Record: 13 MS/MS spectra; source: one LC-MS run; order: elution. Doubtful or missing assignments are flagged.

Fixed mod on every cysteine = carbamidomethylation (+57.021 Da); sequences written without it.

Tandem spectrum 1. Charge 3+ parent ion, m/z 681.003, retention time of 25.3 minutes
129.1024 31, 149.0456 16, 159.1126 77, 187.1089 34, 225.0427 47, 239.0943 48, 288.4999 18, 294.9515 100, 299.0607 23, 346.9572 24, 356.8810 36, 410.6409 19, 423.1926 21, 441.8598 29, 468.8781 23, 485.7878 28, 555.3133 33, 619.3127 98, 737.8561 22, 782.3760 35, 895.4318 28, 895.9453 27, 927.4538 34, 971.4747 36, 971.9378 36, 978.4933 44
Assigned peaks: y1-H2O = 129.1024 | a2 = 159.1126 | b2 = 187.1089 | y3 = 423.1926 | y5-CH4SO = 555.3133 | y5 = 619.3127 | y6 = 782.3760 | y17^2 = 927.4538 | y8 = 978.4933
Likeliest peptide: VSGTTSNGETKPVYPVM[Oxidation]EK at M+1 [0.90]
Theoretical neutral mass: 2038.9881 Da
Explained intensity: 42%
Stretches of unproven order: V1-S2, G3-K11, P12-V13, P15-V16, M17-K19

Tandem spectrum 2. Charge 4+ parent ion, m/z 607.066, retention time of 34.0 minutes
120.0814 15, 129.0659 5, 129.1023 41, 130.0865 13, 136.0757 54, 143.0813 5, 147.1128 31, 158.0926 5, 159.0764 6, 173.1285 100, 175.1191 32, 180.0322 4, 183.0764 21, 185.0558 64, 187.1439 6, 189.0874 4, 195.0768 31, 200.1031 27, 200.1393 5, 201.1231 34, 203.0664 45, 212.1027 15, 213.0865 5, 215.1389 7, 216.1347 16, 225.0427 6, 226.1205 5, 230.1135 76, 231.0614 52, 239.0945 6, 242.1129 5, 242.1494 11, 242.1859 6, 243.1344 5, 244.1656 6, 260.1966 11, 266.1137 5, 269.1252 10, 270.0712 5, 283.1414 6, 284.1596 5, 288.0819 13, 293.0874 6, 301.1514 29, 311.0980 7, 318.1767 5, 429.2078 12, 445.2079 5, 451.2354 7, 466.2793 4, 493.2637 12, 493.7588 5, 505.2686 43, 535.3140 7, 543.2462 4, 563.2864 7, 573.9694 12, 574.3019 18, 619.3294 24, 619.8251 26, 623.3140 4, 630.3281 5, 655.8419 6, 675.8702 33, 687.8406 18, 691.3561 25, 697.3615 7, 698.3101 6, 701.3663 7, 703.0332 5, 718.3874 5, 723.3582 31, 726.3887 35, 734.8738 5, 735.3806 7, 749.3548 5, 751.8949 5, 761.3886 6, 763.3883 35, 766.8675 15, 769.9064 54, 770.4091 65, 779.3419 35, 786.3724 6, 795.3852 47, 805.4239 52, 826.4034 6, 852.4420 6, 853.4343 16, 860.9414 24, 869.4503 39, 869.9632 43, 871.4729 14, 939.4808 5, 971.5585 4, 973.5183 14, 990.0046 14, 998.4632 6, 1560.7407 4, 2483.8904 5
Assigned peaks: immonium F = 120.0814 | y1-NH3 = 158.0926 | y1 = 175.1191 | b2-H2O = 212.1027 | b2-NH3 = 213.0865 | y3^2 = 226.1205 | b2 = 230.1135 | b3-H2O = 283.1414 | b3 = 301.1514 | b4 = 429.2078 | y3 = 451.2354 | y8^2 = 505.2686 | y10^2 = 619.3294 | y10^2 M+1 = 619.8251 | y11^2 = 675.8702 | y12^2 = 726.3887 | y13-NH3^2 = 761.3886 | y13^2 = 769.9064 | y13^2 M+1 = 770.4091 | y14^2 = 805.4239 | y7 = 853.4343 | b16-H2O^2 = 860.9414 | y15^2 = 869.4503 | b16^2 = 869.9632
Likeliest peptide: TQAQTRQASTLIDRPAPHFER at M+2 [0.85]
Theoretical neutral mass: 2422.2466 Da
Explained intensity: 37%
Stretches of unproven order: T1-Q2, T5-R6, I12-D13, P15-A16, P17-H18, F19-E20

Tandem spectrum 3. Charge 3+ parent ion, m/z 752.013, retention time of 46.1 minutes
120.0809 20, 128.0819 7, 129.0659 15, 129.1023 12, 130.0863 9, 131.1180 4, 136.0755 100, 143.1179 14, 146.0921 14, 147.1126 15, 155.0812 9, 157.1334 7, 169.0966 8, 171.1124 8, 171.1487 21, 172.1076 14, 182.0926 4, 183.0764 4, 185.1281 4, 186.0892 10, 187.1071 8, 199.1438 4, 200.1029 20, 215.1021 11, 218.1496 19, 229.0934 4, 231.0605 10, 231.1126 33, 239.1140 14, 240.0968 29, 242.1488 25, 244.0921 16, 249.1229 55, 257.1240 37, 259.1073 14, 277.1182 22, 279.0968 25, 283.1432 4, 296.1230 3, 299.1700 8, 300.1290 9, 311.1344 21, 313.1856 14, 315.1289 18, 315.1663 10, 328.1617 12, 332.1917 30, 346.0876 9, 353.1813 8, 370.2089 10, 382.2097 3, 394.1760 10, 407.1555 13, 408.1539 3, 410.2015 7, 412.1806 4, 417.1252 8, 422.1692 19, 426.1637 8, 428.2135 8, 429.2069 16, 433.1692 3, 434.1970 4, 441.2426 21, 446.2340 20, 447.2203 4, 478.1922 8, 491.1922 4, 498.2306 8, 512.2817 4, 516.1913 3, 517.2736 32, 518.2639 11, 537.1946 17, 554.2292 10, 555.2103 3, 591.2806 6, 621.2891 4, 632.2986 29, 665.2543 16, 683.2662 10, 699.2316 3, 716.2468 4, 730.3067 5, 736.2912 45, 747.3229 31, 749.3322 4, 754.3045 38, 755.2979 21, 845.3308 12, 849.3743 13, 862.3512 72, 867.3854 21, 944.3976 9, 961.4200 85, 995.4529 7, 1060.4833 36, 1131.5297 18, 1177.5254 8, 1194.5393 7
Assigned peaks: immonium F = 120.0809 | y1-H2O = 129.1023 | y1-NH3 = 130.0863 | immonium Y = 136.0755 | internal-AV-CO = 143.1179 | y1 = 147.1126 | internal-AL-CO = 157.1334 | internal-AV = 171.1124 | internal-VV-CO = 171.1487 | internal-QA-CO = 172.1076 | internal-AL = 185.1281 | internal-VD-CO = 187.1071 | internal-VV = 199.1438 | internal-QA = 200.1029 | internal-VD = 215.1021 | y2 = 218.1496 | internal-NN = 229.0934 | internal-DD = 231.0605 | internal-LQ = 242.1488 | internal-DQ = 244.0921 | a2 = 249.1229 | internal-QQ = 257.1240 | b2-H2O = 259.1073 | b2 = 277.1182 | internal-YD = 279.0968 | internal-QAV = 299.1700 | internal-ANN = 300.1290 | internal-QAL = 313.1856 | internal-DQA = 315.1289 | y3-NH3 = 315.1663 | internal-QQA = 328.1617 | y3 = 332.1917 | internal-DDD = 346.0876 | internal-LQQ = 370.2089 | internal-YDQ = 407.1555 | a3 = 412.1806 | internal-DDDA = 417.1252 | b3-H2O = 422.1692 | internal-FYD = 426.1637 | internal-DQAL = 428.2135 | y4-NH3 = 429.2069 | internal-QALQ = 441.2426 | y4 = 446.2340 | internal-YDQA = 478.1922 | y5 = 517.2736 | b4-H2O = 537.1946 | b4 = 555.2103 | y12-H2O^2 = 621.2891 | y6 = 632.2986 | b5-H2O = 665.2543 | b5 = 683.2662 | y7-NH3 = 730.3067 | b6-H2O = 736.2912 | y7 = 747.3229 | b6 = 754.3045 | y8-NH3 = 845.3308 | b7-H2O = 849.3743 | y8 = 862.3512 | b7 = 867.3854 | y9-NH3 = 944.3976 | y9 = 961.4200 | b8 = 995.4529 | y10 = 1060.4833 | y11 = 1131.5297 | b10-NH3 = 1177.5254 | b10 = 1194.5393
Likeliest peptide: Q[Deamidated]FYDQALQQAVVDDDANNAK [0.99]
Theoretical neutral mass: 2253.0186 Da
Explained intensity: 81%
Stretches of unproven order: Q1-F2, Y3-D4

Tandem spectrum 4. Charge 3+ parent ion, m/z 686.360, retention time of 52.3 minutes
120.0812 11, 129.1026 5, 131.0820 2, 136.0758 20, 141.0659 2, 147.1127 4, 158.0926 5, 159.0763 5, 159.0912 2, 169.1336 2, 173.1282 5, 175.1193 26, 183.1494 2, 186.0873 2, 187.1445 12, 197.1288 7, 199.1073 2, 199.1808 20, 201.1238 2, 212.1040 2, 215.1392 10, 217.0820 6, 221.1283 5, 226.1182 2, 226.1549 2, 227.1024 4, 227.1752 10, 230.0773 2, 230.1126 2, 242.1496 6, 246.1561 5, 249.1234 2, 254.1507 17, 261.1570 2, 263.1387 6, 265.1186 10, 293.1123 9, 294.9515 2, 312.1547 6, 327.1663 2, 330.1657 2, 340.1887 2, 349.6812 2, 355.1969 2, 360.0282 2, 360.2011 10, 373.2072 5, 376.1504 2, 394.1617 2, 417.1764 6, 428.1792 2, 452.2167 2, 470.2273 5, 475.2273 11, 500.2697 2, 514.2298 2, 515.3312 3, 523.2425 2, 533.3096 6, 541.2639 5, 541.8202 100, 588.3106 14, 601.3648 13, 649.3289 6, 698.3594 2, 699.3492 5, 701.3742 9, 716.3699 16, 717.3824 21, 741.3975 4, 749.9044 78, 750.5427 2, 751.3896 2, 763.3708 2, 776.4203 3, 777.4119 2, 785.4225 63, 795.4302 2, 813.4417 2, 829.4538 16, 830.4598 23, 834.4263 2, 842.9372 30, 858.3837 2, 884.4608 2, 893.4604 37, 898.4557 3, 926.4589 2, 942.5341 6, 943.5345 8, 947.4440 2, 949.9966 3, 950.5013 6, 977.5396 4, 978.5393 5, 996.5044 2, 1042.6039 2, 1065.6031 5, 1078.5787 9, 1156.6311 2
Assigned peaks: immonium F = 120.0812 | a2 = 131.0820 | b2-H2O = 141.0659 | y1-NH3 = 158.0926 | b2 = 159.0763 | y1 = 175.1193 | internal-TI-CO = 187.1445 | internal-TI-H2O = 197.1288 | internal-TI = 215.1392 | internal-TD = 217.0820 | internal-APG = 226.1182 | b3-H2O = 254.1507 | internal-ITD-H2O = 312.1547 | internal-ITD = 330.1657 | b4-H2O = 355.1969 | b4 = 373.2072 | internal-PGFD = 417.1764 | b5-H2O = 470.2273 | internal-PGFDP = 514.2298 | y9-NH3^2 = 533.3096 | b6-H2O = 541.2639 | y9^2 = 541.8202 | y5 = 601.3648 | y12^2 = 701.3742 | y13-NH3^2 = 741.3975 | y13^2 = 749.9044 | y14-H2O^2 = 776.4203 | y14^2 = 785.4225 | y15-NH3^2 = 834.4263 | y15^2 = 842.9372 | y16-H2O^2 = 884.4608 | y16^2 = 893.4604 | y17^2 = 949.9966 | y17^2 M+1 = 950.5013 | y9-NH3 = 1065.6031
Likeliest peptide: GTITDAPGFDPLRDAE[Methyl]VLR [0.85]
Theoretical neutral mass: 2056.0589 Da
Explained intensity: 59%
Stretches of unproven order: G1-T2, G8-D10, P11-D14, A15-L18

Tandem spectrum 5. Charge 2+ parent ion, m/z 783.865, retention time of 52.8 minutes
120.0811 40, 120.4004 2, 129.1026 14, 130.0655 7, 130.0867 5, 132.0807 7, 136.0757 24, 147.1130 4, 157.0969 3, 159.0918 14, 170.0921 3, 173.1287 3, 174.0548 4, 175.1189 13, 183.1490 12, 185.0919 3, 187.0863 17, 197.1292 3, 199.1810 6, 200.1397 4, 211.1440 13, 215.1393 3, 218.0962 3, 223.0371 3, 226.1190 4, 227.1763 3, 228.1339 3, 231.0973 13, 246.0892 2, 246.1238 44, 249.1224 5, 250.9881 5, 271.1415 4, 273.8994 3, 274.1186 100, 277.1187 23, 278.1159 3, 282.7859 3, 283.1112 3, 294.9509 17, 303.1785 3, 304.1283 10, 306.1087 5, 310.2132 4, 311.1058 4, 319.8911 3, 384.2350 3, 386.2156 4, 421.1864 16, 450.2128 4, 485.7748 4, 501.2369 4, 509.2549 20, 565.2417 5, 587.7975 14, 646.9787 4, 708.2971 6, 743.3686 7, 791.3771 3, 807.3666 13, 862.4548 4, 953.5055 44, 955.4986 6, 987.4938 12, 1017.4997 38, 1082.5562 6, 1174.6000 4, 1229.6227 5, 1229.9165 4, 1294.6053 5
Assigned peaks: immonium F = 120.0811 | immonium W = 159.0918 | y1 = 175.1189 | internal-PL-CO = 183.1490 | internal-PL = 211.1440 | a2 = 246.1238 | internal-FE-CO = 249.1224 | b2 = 274.1186 | internal-FE = 277.1187 | y2 = 303.1785 | internal-PLV = 310.2132 | y3-CH4SO = 386.2156 | b3 = 421.1864 | y3 = 450.2128 | y8^2 = 509.2549 | y4 = 565.2417 | y5 = 708.2971 | y6-CH4SO = 743.3686 | y6 = 807.3666 | y8-CH4SO = 953.5055 | y8 = 1017.4997 | y10-CH4SO = 1229.6227
Likeliest peptide: SWFEPLVE[Methyl]DM[Oxidation]QR [0.90]
Theoretical neutral mass: 1565.7184 Da
Explained intensity: 61%
Stretches of unproven order: S1-W2, P5-L6

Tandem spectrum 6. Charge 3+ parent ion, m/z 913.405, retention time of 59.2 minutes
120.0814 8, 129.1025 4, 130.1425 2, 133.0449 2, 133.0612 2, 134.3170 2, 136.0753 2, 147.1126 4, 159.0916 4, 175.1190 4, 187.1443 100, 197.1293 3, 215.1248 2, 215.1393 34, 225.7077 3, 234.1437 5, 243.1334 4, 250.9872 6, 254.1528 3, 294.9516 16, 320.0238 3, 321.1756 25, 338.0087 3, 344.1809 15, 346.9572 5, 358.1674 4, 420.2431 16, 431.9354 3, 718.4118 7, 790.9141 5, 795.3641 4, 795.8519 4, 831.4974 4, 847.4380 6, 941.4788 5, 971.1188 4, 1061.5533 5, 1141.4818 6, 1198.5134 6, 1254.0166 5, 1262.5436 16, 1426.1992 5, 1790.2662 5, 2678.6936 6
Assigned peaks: immonium F = 120.0814 | y1-H2O = 129.1025 | y1 = 147.1126 | a2 = 187.1443 | b2-H2O = 197.1293 | b2 = 215.1393 | y2 = 234.1437 | internal-IE = 243.1334 | y3 = 321.1756 | b3 = 344.1809 | y4 = 420.2431 | y7 = 718.4118 | y8 = 831.4974 | y20^2 = 1141.4818 | y22-NH3^2 = 1254.0166 | y22^2 = 1262.5436
Likeliest peptide: TIELSDDDFLGECECTLGQIVSSK with a sodium ion in place of a proton (+21.982 Da) (unlocalised) [0.40]

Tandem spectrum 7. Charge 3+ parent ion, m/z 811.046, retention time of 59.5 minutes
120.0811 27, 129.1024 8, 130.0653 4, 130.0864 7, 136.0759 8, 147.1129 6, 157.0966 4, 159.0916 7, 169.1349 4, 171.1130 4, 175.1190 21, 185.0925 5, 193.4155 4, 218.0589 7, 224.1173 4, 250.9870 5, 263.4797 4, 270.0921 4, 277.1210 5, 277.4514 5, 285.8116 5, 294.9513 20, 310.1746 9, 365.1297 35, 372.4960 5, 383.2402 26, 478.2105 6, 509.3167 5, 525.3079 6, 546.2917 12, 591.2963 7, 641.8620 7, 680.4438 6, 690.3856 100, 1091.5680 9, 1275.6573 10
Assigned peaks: immonium F = 120.0811 | y1-H2O = 129.1024 | y1-NH3 = 130.0864 | immonium Y = 136.0759 | y1 = 147.1129 | immonium W = 159.0916 | b2 = 218.0589 | y2 = 310.1746 | b3 = 365.1297 | b4 = 478.2105 | y10^2 = 546.2917 | b5 = 591.2963 | y10 = 1091.5680 | y12 = 1275.6573
Likeliest peptide: CGFLLWCM[Oxidation]APSPSNGAELLYK at M+1 [0.90]
Theoretical neutral mass: 2429.1218 Da
Explained intensity: 38%
Stretches of unproven order: C1-G2, W6-A9, P10-S11, P12-L19

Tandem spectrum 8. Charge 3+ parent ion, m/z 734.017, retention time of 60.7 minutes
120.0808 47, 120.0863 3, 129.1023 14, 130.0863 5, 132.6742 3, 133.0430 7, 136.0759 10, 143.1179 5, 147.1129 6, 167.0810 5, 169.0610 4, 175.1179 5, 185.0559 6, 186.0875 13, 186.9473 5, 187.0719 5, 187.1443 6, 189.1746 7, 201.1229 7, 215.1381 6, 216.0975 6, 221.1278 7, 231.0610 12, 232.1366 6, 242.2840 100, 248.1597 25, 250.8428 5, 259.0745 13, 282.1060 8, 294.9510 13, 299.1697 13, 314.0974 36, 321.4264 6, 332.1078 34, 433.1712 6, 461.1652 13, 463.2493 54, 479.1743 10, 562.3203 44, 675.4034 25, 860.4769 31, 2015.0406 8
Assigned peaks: immonium F = 120.0808 | y1-H2O = 129.1023 | y1-NH3 = 130.0863 | immonium C(cam) = 133.0430 | y1 = 147.1129 | internal-GQ = 186.0875 | internal-TL-CO = 187.1443 | internal-TL = 215.1381 | internal-SQ = 216.0975 | b2 = 231.0610 | y2 = 248.1597 | internal-LGQ = 299.1697 | b3-H2O = 314.0974 | b3 = 332.1078 | b4-H2O = 461.1652 | y4 = 463.2493 | b4 = 479.1743 | y5 = 562.3203 | y6 = 675.4034 | y8 = 860.4769
Likeliest peptide: N[Deamidated]DTFLGSTECTLGQIVSQTK [0.90]
Theoretical neutral mass: 2199.0365 Da
Explained intensity: 63%
Stretches of unproven order: N1-D2, L5-L12, G13-Q14, S17-Q18

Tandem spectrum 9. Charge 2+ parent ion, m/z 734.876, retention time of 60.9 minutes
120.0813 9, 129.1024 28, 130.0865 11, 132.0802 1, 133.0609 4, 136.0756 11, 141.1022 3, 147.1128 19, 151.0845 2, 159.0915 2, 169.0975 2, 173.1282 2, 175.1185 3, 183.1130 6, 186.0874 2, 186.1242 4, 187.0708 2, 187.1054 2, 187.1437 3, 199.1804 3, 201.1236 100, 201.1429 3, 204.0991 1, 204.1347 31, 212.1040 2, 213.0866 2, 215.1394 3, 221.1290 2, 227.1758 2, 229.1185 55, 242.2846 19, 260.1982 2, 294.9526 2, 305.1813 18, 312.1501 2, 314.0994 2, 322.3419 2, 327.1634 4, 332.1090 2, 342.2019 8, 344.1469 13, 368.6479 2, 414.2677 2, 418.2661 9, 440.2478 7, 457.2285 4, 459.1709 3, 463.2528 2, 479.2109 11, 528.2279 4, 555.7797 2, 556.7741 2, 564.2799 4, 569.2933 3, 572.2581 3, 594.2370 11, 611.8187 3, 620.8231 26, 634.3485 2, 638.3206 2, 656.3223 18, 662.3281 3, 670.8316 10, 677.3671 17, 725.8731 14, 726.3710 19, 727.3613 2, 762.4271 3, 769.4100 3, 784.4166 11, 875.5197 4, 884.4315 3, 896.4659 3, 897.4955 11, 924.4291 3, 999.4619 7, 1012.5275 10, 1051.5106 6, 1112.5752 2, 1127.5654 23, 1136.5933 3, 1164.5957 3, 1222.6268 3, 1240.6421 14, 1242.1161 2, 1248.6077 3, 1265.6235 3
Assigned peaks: y1-H2O = 129.1024 | y1-NH3 = 130.0865 | y1 = 147.1128 | y2-H2O = 186.1242 | y2-NH3 = 187.1054 | internal-LT-CO = 187.1437 | internal-LL-CO = 199.1804 | a2 = 201.1236 | y2 = 204.1347 | internal-LT = 215.1394 | internal-LL = 227.1758 | b2 = 229.1185 | y3 = 305.1813 | b3 = 342.2019 | internal-LDD = 344.1469 | y4 = 418.2661 | y8-H2O^2 = 440.2478 | b4 = 457.2285 | y10^2 = 564.2799 | y5 = 569.2933 | b5 = 572.2581 | y11-H2O^2 = 611.8187 | y11^2 = 620.8231 | y6-H2O = 638.3206 | y6 = 656.3223 | y12^2 = 677.3671 | precursor-H2O^2 = 725.8731 | precursor-NH3^2 = 726.3710 | y7 = 784.4166 | y8 = 897.4955 | y9 = 1012.5275 | y10 = 1127.5654 | y11-H2O = 1222.6268 | y11 = 1240.6421 | b11-NH3 = 1248.6077 | b11 = 1265.6235
Likeliest peptide: DLLDDLKSELTGK + a sodium ion in place of a proton (+21.982 Da) (site open) [0.90]

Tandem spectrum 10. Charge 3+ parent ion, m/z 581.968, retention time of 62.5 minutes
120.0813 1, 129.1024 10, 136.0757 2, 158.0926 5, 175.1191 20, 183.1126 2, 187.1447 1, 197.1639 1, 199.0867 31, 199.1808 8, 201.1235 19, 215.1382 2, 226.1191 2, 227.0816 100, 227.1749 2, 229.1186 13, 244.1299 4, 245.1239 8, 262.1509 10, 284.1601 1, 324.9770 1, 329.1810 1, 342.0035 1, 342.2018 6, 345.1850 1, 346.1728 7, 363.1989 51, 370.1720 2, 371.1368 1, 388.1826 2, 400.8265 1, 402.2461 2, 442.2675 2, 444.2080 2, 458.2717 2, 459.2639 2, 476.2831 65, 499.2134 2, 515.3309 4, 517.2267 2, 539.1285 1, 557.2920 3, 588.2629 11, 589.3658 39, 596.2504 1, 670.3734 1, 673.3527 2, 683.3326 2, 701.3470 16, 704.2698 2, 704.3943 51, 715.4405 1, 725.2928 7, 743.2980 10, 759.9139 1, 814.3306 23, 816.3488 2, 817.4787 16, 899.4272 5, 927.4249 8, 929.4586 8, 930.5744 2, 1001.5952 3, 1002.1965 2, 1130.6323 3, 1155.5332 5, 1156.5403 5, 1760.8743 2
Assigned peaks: no assignments
Likeliest peptide: not identified

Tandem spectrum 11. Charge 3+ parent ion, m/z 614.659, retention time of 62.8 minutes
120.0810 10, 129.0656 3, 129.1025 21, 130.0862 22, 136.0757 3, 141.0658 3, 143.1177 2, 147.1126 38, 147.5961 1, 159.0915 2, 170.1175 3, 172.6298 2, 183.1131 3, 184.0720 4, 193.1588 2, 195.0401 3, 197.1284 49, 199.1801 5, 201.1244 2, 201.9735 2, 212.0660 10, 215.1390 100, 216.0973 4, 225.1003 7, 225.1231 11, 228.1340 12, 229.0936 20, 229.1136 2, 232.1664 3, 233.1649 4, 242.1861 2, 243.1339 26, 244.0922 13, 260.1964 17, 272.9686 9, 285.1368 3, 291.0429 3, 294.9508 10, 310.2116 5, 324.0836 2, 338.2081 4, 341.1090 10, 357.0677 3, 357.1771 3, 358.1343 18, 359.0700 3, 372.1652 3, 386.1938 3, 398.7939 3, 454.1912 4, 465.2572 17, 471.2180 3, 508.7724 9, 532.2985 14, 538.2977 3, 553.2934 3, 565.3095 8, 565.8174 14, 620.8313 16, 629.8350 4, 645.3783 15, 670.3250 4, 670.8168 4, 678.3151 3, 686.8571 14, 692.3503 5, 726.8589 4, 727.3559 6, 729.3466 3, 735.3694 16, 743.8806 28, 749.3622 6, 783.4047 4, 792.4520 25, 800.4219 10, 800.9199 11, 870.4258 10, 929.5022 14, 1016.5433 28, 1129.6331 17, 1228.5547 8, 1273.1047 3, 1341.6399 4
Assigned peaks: immonium F = 120.0810 | y1-H2O = 129.1025 | y1-NH3 = 130.0862 | y1 = 147.1126 | internal-LS-H2O = 183.1131 | internal-LS = 201.1244 | a2 = 215.1390 | internal-NE-CO = 216.0973 | b2-H2O = 225.1231 | internal-IN = 228.1340 | internal-NN = 229.0936 | y2-H2O = 242.1861 | b2 = 243.1339 | internal-NE = 244.0922 | y2 = 260.1964 | b3-H2O = 338.2081 | internal-NEL = 357.1771 | internal-NNE = 358.1343 | internal-SHF = 372.1652 | internal-LE[Methyl]E = 386.1938 | y7^2 = 465.2572 | internal-INNE = 471.2180 | y8^2 = 508.7724 | y4 = 532.2985 | y9^2 = 565.3095 | y10-H2O^2 = 620.8313 | y10^2 = 629.8350 | y5 = 645.3783 | y11^2 = 686.8571 | y12-NH3^2 = 735.3694 | y12^2 = 743.8806 | y6 = 792.4520 | y13^2 = 800.4219 | y13^2 M+1 = 800.9199 | y7 = 929.5022 | y8 = 1016.5433 | y9 = 1129.6331
Likeliest peptide: ELINNELSHFLE[Methyl]EIK [0.50] or ELINNELSHFLEE[Methyl]IK [0.40]
These differ only in where the modification sits.

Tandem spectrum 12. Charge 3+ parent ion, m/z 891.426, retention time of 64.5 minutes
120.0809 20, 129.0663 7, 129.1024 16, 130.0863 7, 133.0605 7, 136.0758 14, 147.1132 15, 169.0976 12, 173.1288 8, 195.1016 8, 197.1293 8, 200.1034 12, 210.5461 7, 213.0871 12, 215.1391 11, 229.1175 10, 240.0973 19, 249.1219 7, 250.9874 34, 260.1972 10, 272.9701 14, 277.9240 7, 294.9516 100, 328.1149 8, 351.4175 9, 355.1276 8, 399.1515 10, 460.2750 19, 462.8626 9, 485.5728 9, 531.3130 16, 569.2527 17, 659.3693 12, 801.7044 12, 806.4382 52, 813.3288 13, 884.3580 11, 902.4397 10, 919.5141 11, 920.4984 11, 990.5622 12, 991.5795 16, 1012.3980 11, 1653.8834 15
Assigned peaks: immonium F = 120.0809 | y1-H2O = 129.1024 | y1-NH3 = 130.0863 | y1 = 147.1132 | b2 = 213.0871 | y2 = 260.1972 | b3 = 328.1149 | b4 = 399.1515 | y4 = 460.2750 | y5 = 531.3130 | b6 = 569.2527 | y6 = 659.3693 | y7 = 806.4382 | b8 = 813.3288 | b9 = 884.3580 | y8 = 919.5141 | y9 = 990.5622
Likeliest peptide: DPDAGIDEAQVEQDAQALFQAGE[Methyl]LK [0.85]
Theoretical neutral mass: 2671.2613 Da
Explained intensity: 40%
Stretches of unproven order: D1-P2, G5-I6, D7-E8, Q10-Q16, G22-E23

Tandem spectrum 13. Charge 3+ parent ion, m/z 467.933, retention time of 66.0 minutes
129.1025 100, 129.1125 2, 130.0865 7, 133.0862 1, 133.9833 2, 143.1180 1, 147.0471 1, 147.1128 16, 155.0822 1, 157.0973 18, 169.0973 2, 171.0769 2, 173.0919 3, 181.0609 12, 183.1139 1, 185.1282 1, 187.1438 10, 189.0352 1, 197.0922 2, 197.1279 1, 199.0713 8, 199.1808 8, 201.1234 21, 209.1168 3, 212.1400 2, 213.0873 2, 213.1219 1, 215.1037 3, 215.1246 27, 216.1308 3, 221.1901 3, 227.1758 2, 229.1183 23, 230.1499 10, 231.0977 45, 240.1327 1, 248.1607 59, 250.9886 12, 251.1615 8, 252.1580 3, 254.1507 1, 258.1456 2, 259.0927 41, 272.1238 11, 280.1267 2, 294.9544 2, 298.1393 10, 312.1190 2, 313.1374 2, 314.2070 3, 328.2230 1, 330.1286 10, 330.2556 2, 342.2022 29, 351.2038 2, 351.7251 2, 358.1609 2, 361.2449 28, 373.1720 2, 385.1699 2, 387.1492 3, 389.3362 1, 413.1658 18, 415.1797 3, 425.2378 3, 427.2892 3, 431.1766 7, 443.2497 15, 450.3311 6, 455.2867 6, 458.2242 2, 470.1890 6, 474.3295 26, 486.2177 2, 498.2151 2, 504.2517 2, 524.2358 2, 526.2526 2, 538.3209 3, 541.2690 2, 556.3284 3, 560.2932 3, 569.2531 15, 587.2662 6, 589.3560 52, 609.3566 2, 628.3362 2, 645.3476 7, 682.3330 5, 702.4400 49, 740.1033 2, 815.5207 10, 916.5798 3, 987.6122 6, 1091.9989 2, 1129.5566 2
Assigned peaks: a2 = 129.1025 | y1-NH3 = 130.0865 | y1 = 147.1128 | internal-AT-H2O = 155.0822 | b2 = 157.0973 | internal-AT = 173.0919 | internal-II-CO = 199.1808 | internal-ID-CO = 201.1234 | internal-VD = 215.1037 | internal-II = 227.1758 | internal-ID = 229.1183 | y2-H2O = 230.1499 | internal-DE[Methyl]-CO = 231.0977 | y2 = 248.1607 | internal-DE[Methyl] = 259.0927 | b3 = 272.1238 | internal-DE[Methyl]A-H2O = 312.1190 | internal-TII = 328.2230 | internal-DE[Methyl]A = 330.1286 | internal-IID = 342.2022 | y6^2 = 351.7251 | internal-VDE[Methyl] = 358.1609 | y3 = 361.2449 | b4 = 415.1797 | internal-DE[Methyl]AT = 431.1766 | internal-TIID = 443.2497 | internal-IIDI = 455.2867 | a5 = 458.2242 | y4 = 474.3295 | b5 = 486.2177 | b6-H2O = 569.2531 | b6 = 587.2662 | y5 = 589.3560 | b7-H2O = 682.3330 | y6 = 702.4400 | y7 = 815.5207 | y8 = 916.5798 | y9 = 987.6122
Likeliest peptide: GVDE[Methyl]ATIIDILTK [0.90]
Theoretical neutral mass: 1400.7763 Da
Explained intensity: 75%
Stretches of unproven order: G1-V2

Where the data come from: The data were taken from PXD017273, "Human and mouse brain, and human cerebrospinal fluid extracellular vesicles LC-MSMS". Organisms in this study: Homo sapiens and Mus musculus. The study develops and quality-controls protocols for separating extracellular vesicles from human and mouse brain tissue and from human cerebrospinal fluid, characterising them biophysically and by proteomics. This deposited run covers the proteome of extracellular vesicles isolated from human cerebrospinal fluid. The sample: material: cerebrospinal fluid extracellular vesicles; extract: phosphatidylserine affinity capture (MagCapture), in-gel digestion. Proteins were proteolysed with trypsin. Which instrument and fragmentation? Q Exactive HF and HCD.